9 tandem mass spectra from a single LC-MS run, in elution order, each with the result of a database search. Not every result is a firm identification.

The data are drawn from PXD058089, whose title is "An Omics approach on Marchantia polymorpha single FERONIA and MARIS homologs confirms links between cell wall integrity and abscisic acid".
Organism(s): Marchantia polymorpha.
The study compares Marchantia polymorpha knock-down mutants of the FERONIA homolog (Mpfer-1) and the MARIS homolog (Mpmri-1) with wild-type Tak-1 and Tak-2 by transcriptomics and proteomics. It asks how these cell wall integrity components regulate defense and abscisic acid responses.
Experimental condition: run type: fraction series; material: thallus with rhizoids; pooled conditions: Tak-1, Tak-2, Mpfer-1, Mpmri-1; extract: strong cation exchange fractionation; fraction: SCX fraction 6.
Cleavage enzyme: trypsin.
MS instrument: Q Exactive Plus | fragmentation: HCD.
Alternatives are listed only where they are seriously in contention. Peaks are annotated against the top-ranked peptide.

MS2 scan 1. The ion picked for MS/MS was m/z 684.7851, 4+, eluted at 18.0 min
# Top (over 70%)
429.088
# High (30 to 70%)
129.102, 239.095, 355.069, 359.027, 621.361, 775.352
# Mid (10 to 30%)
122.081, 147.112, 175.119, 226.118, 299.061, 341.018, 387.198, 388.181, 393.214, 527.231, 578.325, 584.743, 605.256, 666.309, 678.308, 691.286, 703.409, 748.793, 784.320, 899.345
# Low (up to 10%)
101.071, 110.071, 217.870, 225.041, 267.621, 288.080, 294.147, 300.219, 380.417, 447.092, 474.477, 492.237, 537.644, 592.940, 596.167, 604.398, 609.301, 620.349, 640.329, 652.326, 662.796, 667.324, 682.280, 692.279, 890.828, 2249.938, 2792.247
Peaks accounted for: imm. Q 101.071, imm. H 110.071, y1 175.119, internal DGD 288.080, y3 387.198, b10^2 527.231, b11^2 584.743, y10^2 605.256, b5 609.301, y5 652.326, b6 666.309, y12-18^2 682.280, y12^2 691.286, y13^2 748.793, y14^2 784.320, y16-17^2 890.828, y16^2 899.345
Proposed sequence: VDKEHGNSADDADGDAEQNDHQPDR at M+1 (confidence 0.90)
Bond coverage: 11 of 24

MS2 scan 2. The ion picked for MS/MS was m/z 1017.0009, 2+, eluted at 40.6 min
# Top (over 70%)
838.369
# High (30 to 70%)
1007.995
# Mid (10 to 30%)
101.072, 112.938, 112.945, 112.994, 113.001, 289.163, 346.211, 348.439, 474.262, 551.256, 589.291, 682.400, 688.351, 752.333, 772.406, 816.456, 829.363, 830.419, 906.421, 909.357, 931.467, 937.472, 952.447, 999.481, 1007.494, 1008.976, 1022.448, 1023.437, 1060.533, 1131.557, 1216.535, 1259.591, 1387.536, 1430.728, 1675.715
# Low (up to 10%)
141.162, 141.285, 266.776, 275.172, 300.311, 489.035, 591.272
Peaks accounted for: imm. Q 101.072, y3 275.172, y4 346.211, y5 474.262, b11^2 551.256, y6 589.291, y15^2 772.406, y8 816.456, b18-17^2 906.421, y9 931.467, y18^2 937.472, precursor-18^2 1007.494, precursor-17^2 1007.995, y10 1060.533, y11 1131.557, b12 1216.535, y14 1430.728
Proposed sequence: SASQDLGNKAEDVKDQAAGK at M+1 (confidence 0.99)
Bond coverage: 11 of 19

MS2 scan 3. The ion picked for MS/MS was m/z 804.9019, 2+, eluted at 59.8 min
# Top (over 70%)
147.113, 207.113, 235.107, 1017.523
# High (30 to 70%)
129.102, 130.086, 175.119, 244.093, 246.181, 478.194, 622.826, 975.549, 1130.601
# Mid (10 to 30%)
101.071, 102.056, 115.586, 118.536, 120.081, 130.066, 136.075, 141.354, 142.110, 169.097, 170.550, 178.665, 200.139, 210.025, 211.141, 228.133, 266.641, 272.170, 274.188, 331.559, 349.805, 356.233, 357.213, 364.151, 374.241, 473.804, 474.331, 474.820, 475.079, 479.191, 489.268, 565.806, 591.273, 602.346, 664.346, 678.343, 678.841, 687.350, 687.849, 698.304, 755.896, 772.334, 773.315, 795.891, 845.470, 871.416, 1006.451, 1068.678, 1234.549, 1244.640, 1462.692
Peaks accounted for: imm. Q 101.071, imm. E 102.056, imm. F 120.081, y1-18 129.102, y1-17 130.086, y1 147.113, internal NL-28 200.139, a2 207.113, internal NL 228.133, b2 235.107, internal EN 244.093, y2 246.181, y3-17 357.213, b3 364.151, y3 374.241, b4 478.194, y4 489.268, y10^2 565.806, b5 591.273, y5 602.346, y11^2 622.826, y12-18^2 678.343, y12-17^2 678.841, y12^2 687.350, y12^2+i 687.849, precursor-17^2 795.891, y7 845.470, b9 1006.451, y9 1017.523, y10 1130.601, b11 1234.549, y11 1244.640
Proposed sequence: SFENLGDKDLDQVK at M+1 (confidence 0.99)
Bond coverage: 10 of 13

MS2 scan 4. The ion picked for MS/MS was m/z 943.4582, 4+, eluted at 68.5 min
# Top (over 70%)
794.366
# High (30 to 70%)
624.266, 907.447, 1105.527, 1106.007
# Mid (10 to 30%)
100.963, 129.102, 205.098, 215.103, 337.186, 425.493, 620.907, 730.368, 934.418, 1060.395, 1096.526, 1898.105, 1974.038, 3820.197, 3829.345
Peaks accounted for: y1-18 129.102, b2 215.103, internal PPAA 337.186, y5 624.266, y7-64 730.368, y7 794.366, y8 907.447, b22-18^2 1096.526, b22^2 1105.527
Proposed sequence: VDEGSGLQPVGAVHSPHENPTTPPAATSQIGISEM[Oxidation]NK at M+2 (confidence 0.50)

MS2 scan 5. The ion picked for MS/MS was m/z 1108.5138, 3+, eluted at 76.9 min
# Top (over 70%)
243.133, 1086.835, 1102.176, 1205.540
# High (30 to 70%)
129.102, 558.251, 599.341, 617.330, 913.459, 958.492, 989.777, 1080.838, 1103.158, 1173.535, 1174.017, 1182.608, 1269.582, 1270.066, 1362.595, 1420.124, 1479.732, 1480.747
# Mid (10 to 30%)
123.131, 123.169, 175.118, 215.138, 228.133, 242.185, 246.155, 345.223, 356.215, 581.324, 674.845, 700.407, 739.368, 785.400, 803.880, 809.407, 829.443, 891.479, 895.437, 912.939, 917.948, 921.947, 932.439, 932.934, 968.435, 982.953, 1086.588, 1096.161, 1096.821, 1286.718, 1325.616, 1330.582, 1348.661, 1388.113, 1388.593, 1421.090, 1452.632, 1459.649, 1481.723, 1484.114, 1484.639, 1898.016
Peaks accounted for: y1 175.118, a2 215.138, internal NL 228.133, internal IK 242.185, b2 243.133, y2 246.155, y3 345.223, b3 356.215, b5-18 581.324, b5 599.341, y10^2 617.330, y11^2 674.845, y6 700.407, y12^2 739.368, b7 785.400, y13^2 803.880, y7 829.443, b9-18 895.437, b9 913.459, y15^2 917.948, y8 958.492, y26^3 989.777, y9 1086.588, precursor-18^3 1102.176, y20-64^2 1173.535, b21-18^2 1174.017, y20^2 1205.540, y22^2 1269.582, y11 1348.661, y24^2 1362.595, y25-64^2 1388.113, y25^2 1420.124
Proposed sequence: ELIKDGEGAPSM[Oxidation]DELDEEDFKEEQNLVAR at M+1 (confidence 0.95)
Bond coverage: 18 of 28

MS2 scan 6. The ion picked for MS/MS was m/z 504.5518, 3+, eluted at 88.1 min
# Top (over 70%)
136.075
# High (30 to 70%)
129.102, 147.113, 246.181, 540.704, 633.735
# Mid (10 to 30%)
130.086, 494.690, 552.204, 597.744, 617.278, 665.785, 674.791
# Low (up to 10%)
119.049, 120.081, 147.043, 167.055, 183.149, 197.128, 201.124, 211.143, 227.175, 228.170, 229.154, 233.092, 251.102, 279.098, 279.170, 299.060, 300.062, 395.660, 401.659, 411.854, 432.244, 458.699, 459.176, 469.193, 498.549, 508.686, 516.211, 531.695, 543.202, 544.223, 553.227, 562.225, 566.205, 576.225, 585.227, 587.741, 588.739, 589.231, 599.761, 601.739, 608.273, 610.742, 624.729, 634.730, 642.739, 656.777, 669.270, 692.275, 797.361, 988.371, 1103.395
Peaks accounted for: imm. F 120.081, y1-18 129.102, y1-17 130.086, imm. Y 136.075, y1 147.113, y2-18 228.170, y2-17 229.154, y2 246.181, a2 251.102, b2 279.098, y11^3 411.854, y4 432.244, precursor-18^3 498.549, y11-18^2 608.273, y11^2 617.278, y12-18^2 665.785, y12^2 674.791
Proposed sequence: YDSMLGIFDADVK with a calcium ion in place of two protons (+37.947 Da); the site is not settled (confidence 0.90)

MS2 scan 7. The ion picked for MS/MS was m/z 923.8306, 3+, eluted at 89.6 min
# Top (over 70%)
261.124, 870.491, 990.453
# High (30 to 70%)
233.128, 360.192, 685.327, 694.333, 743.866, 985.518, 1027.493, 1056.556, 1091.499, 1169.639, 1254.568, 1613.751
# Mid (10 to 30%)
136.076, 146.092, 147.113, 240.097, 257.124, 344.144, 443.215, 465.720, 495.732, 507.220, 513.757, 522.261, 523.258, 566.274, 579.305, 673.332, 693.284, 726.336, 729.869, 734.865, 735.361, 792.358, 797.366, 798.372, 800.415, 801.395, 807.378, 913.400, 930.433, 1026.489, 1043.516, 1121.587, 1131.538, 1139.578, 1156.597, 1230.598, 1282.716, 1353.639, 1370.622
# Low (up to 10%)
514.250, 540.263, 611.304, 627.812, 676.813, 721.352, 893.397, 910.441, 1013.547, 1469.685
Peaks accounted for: y1 147.113, b2-17 240.097, b2 257.124, internal LDD 344.144, internal VLDD 443.215, b10-18^2 513.757, b10-17^2 514.250, internal PVLDD 540.263, b11^2 579.305, internal PEIAEA 611.304, b12-18^2 627.812, b13-18^2 685.327, b13^2 694.333, b14-18^2 734.865, b14-17^2 735.361, b14^2 743.866, b15^2 800.415, y8 870.491, y9 985.518, b10-17 1027.493, y10 1056.556, y11 1169.639, y12 1282.716, b13-17 1370.622
Proposed sequence: QQPVHSNGPVLDDVILADPEIAEAIK at M+1 (confidence 0.90)
Bond coverage: 9 of 25

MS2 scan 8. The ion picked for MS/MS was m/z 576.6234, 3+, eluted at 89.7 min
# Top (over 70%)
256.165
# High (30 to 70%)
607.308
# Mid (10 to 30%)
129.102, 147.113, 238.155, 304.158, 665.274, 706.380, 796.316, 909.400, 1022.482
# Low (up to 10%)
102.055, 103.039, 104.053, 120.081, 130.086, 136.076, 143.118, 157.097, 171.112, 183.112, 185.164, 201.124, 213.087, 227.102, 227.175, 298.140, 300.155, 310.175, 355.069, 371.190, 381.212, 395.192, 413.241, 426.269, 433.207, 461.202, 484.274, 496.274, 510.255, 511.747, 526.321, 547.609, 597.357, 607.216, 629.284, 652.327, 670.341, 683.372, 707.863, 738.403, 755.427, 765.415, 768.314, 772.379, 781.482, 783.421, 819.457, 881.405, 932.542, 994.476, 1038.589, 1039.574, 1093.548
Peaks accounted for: imm. E 102.055, imm. M 104.053, y1-18 129.102, y1-17 130.086, imm. Y 136.076, y1 147.113, a2 157.097, internal SL-18 183.112, internal SL 201.124, internal PE 227.102, internal IL 227.175, internal PEA 298.140, y5^2 304.158, y2 310.175, y3 381.212, internal PEAY 461.202, y4 510.255, y14^3 547.609, y5 607.308, b6 665.274, y6 706.380, y12^2 707.863, a7 768.314, y13^2 772.379, b7 796.316, y7 819.457, a8 881.405, b8 909.400, y8 932.542, b9 1022.482
Proposed sequence: SPEESLMILVPEAYK plus a sodium ion in place of a proton (+21.982 Da), site not determined (confidence 0.90)

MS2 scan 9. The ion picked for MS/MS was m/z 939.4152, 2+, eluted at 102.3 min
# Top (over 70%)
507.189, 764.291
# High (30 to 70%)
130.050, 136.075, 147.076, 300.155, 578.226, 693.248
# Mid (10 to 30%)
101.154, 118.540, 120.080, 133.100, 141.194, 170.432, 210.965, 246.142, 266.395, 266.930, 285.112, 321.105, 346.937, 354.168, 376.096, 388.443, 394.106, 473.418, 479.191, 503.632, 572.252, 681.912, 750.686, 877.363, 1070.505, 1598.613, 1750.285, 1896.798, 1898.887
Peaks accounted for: y1-17 130.050, imm. Y 136.075, y1 147.076, y2 246.142, internal LAD 300.155, b3-18 376.096, b3 394.106, a4 479.191, b4 507.189, b5 578.226, b6 693.248, b7 764.291, b8 877.363
Proposed sequence: C[Pyro-carbamidomethyl]SYLADAIIDSYYNVQ (confidence 0.70)